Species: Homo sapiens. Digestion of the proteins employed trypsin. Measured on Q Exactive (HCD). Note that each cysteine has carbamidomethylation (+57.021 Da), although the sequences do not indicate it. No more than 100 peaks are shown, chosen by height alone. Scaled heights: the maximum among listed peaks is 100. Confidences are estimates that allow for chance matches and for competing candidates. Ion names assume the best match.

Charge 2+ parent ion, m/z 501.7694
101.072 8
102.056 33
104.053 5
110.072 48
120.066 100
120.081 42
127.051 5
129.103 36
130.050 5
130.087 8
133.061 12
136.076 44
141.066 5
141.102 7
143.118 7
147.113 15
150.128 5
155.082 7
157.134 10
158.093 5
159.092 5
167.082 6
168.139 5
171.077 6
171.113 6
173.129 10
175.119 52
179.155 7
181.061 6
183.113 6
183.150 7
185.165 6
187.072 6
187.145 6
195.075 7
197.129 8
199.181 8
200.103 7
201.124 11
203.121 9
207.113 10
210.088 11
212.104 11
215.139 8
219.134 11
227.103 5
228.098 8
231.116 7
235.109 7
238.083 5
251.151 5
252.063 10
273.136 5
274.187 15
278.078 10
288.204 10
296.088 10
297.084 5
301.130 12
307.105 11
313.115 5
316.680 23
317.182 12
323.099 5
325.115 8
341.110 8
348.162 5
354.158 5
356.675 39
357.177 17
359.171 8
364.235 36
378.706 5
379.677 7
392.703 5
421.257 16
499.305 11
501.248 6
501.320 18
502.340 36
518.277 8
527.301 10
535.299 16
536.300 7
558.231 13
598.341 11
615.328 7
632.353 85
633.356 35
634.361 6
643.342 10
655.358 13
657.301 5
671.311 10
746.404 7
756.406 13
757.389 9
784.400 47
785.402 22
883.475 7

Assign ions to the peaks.
y1-H2O 102.056
imm. H 110.072
y1 120.066
imm. Y 136.076
a2 199.181
y2-H2O 201.124
y2 219.134
internal AGEV 357.177
b3 364.235
y7-H2O^2 379.677
b7^2 392.703
a4 499.305
b4 527.301
b5 598.341
b6 655.358
a7 756.406
b7 784.400
b7 M+1 785.402
b8 883.475

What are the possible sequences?
LLHYAGEVT, 0.98

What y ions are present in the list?
y1 and y2.

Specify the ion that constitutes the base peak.
m/z 120.066 corresponds to y1, i.e. the last residue (T), charge 1+.